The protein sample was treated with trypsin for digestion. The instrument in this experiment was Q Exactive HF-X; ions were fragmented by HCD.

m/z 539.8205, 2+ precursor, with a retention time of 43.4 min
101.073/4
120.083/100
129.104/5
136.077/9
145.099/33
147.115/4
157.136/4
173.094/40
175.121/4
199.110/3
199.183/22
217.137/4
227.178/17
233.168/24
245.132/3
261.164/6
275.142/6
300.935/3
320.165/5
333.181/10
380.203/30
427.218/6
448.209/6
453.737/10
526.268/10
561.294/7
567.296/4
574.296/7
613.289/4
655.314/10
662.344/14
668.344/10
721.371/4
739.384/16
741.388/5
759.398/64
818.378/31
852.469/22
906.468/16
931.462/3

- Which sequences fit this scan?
  LLLATTQYR (0.90)

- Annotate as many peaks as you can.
  imm(Q) = 101.073, imm(Y) = 136.077, y1 = 175.121, a2 = 199.183, b2 = 227.178, y4 = 567.296, y5 = 668.344, y6-H2O = 721.371, y6 = 739.384, y7 = 852.469
Further peaks fit a co-eluting peptide: TAFPTLDGEK (2+, m/z 539.78): y1 = 147.115, b2 = 173.094, b3 = 320.165, y3 = 333.181, y4 = 448.209, y5 = 561.294, y6 = 662.344, y7 = 759.398, y8 = 906.468